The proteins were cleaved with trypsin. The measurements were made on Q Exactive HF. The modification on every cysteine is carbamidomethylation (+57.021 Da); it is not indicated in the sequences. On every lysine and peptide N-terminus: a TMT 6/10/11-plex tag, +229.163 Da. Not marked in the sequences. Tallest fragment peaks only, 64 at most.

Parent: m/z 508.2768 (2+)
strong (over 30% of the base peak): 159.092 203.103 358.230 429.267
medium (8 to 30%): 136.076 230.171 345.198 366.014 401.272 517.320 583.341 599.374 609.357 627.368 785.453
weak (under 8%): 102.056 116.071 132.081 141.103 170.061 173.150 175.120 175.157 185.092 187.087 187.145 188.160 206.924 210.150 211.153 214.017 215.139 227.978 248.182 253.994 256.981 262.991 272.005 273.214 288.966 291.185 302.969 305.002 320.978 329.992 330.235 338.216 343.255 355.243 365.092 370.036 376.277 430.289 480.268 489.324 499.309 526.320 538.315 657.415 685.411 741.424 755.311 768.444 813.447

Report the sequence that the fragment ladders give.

The precursor has m/z 508.2768 and charge 2+, which gives a neutral mass of 1014.539 Da.

b ladder (N-terminus first), start = proton (1.007):
b1 358.230: +357.223 = Q with the terminal +229.16
b2 429.267: +71.037 = A
b3 526.320: +97.053 = P
b4 627.368: +101.048 = T
b5 813.447: +186.079 = W
Step from the final b ion to the whole peptide (MH+ - H2O): 184.09 = tentatively P + S, order unknown

Together the steps give QAPTW(184.09 Da), with each open stretch written as its mass.

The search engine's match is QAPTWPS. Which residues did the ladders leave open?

PS accounts for the 184.09 gap (calc. 184.085).
The whole peptide comes to 1014.534 Da, against 1014.539 measured.

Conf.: 90%
Explained peaks: 203.103 [y2], 358.230 [b1], 429.267 [b2], 526.320 [b3], 627.368 [b4], 813.447 [b5], 185.092 [y2-18], 609.357 [b4-18], 330.235 [a1], 401.272 [a2], 599.374 [a4], 785.453 [a5], 159.092 [immonium W], 230.171 [intact tag]